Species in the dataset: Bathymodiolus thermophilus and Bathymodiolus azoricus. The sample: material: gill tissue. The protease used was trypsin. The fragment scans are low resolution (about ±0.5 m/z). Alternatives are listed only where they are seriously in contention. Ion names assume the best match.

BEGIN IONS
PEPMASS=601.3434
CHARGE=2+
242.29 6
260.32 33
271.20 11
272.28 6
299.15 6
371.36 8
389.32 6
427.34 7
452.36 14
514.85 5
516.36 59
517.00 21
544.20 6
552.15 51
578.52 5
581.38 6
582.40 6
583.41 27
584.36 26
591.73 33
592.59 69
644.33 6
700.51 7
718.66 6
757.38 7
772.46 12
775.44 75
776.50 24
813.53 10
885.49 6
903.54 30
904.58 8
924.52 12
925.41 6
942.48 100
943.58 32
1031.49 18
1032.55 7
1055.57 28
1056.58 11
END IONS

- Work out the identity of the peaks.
  y2 +LK 260.32
y3 +E 389.32
y7 775.44
y8 +K 903.54
y8²⁺ 452.36
y10 +GA 1031.49
y10²⁺ 516.36
y11²⁺ +A 552.15
b4 299.15
b5 +K 427.34
b9 813.53
b10 +E 942.48
b11 +L 1055.57
y2-H2O 242.29
y7-H2O 757.38
y8-H2O 885.49
b7-H2O 581.38
b7-NH3 582.40
b10-H2O 924.52
a4 271.20
precursor-H2O²⁺ 592.59
y7+i 776.50
y8+i 904.58
b10+i 943.58
y10+i 1032.55
b11+i 1056.58

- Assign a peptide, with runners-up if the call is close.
  VAGAKGDTIELK
Confidence in the match: confident, 99%

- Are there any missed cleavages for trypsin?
  1 skipped, after K5.

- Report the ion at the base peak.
  m/z 942.48 represents b10, namely the first 10 residues (VAGAKGDTIE), charge 1+.